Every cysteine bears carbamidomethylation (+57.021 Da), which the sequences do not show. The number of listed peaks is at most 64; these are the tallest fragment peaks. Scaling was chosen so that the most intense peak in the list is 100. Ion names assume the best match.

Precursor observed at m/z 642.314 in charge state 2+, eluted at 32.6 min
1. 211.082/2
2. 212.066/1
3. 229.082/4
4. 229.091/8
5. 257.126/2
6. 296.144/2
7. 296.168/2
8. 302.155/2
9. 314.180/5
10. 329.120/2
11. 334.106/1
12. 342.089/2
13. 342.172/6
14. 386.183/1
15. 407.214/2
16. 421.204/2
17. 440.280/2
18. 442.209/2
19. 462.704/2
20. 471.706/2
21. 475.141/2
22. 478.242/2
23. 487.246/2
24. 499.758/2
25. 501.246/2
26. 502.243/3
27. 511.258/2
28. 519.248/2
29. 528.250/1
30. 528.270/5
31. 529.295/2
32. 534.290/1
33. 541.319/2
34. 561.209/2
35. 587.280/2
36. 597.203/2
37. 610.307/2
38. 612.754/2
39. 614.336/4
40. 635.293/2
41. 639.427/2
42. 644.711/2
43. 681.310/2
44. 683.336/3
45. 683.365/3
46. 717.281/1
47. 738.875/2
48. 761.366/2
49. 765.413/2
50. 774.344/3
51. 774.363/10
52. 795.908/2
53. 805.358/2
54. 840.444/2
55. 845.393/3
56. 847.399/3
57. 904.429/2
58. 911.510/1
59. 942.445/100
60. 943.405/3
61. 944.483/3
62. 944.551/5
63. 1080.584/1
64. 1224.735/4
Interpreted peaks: y3 (501.246); y4 (614.336); y5 (774.363); y6 (845.393); y7 (942.445); y8++ (528.270); b3 (229.091); b4 (342.172); b3-H2O (211.082); b3-NH3 (212.066); a4 (314.180); int LPAC (442.209)
Interpretation: NGGLPACLYYR (confident)
PTMs: only the fixed ones | From protein: Methionine aminopeptidase (map, A0A0H3C9X3) | Residues: 67-77 | Organism: Caulobacter vibrioides | Observed mass: 1282.613 Da | Termini: one end was not made by the enzyme | Stretches of unproven order: N1-G3, Y9-R11

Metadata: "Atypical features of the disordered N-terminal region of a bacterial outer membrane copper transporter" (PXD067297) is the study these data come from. Sample organism: Caulobacter vibrioides NA1000. The sample: strain: NA1000; medium: PYE. Enzyme: trypsin. Measurements were performed with timsTOF Pro as the instrument.